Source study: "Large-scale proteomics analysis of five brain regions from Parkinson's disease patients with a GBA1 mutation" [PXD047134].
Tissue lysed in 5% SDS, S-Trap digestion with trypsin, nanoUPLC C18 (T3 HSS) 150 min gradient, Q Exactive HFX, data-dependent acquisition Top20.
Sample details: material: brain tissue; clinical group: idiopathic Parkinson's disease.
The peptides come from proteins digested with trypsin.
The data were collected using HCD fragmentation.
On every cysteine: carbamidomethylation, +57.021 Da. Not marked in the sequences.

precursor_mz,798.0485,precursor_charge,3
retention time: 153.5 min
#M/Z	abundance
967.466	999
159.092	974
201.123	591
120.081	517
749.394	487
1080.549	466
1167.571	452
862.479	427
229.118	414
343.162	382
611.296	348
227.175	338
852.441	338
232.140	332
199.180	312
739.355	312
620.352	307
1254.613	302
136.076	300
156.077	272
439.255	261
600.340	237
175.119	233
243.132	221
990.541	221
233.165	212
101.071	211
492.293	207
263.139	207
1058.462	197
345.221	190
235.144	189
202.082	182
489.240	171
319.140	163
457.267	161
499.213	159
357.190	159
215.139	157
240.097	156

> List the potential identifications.
1. FLEEHECLSEQQLEQFLGR	99%

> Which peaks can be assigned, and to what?
101.071 = imm Q, 120.081 = imm F, 175.119 = y1, 232.140 = y2, 233.165 = a2, 345.221 = y3, 492.293 = y4, 620.352 = y5, 749.394 = y6, 862.479 = y7, 990.541 = y8, 1058.462 = b8
Likely co-fragmented peptide: DLNSSIDLQSFMAR, charge 2, m/z 798.89; its peaks: 229.118 = b2, 343.162 = b3, 611.296 = y5, 739.355 = y6, 852.441 = y7, 967.466 = y8, 1080.549 = y9, 1254.613 = y11